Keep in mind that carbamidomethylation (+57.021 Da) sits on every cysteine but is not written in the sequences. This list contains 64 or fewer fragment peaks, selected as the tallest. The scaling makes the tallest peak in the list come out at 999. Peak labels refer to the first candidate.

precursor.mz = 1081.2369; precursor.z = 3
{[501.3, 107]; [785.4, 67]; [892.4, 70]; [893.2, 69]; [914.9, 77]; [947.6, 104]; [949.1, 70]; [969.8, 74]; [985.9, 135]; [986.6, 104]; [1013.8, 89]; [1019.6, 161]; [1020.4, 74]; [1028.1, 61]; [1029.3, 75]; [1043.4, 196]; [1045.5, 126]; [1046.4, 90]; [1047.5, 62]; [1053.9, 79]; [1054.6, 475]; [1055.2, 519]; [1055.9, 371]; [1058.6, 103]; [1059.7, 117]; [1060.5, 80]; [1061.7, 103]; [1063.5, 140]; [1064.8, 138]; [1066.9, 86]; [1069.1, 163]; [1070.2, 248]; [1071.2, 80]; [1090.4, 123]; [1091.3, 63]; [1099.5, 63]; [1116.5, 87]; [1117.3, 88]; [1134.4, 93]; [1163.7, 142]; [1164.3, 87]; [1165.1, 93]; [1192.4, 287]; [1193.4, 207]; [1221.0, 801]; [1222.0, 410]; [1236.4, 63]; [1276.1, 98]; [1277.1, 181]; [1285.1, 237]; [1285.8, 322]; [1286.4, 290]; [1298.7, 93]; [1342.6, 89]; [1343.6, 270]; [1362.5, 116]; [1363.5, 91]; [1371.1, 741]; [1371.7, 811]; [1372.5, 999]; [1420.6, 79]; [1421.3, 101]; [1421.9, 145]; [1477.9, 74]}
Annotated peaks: b5 (501.3), b8-NH3 (785.4), y16²⁺ (892.4), b27³⁺ or y27³⁺ (947.6), y17²⁺ (949.1), y28³⁺ (985.9), y9 (986.6), y29³⁺ (1019.6), b11-H2O or y19-H2O²⁺ (1045.5), y19²⁺ (1054.6), b11 (1063.5), y20²⁺ (1090.4), y10 (1099.5), b12-H2O (1116.5), b12 (1134.4), y21²⁺ (1163.7), y22²⁺ (1192.4), y23²⁺ (1221.0), y24²⁺ (1285.1), y25²⁺ (1342.6), y26²⁺ (1371.7), y28²⁺ (1477.9)
Call: DATNVGDEGGFAPNILENKEALELLKTAIAK, 99%
Mods: none | Precursor mass error: +0.3 ppm | Bond coverage: 14 of 30 | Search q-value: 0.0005 | Protein match: Alpha-enolase (Eno1, P17182) | Residues: 203-233 | Protein's organism: Mus musculus | Stretches of unproven order: D1-A2, N4-V5, P13-N14, L16-A21, E23-K31

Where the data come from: The sample material stems from Mus musculus. Experimental condition: run type: fraction series; material: bone marrow-derived macrophage conditioned medium; medium: serum-free medium; time: 24 hours culture; extract: SDS-PAGE gel slices, in-gel trypsin digest. Protease: trypsin. The measurements were made on LTQ Orbitrap. The fragment scans are low resolution (about ±0.5 m/z).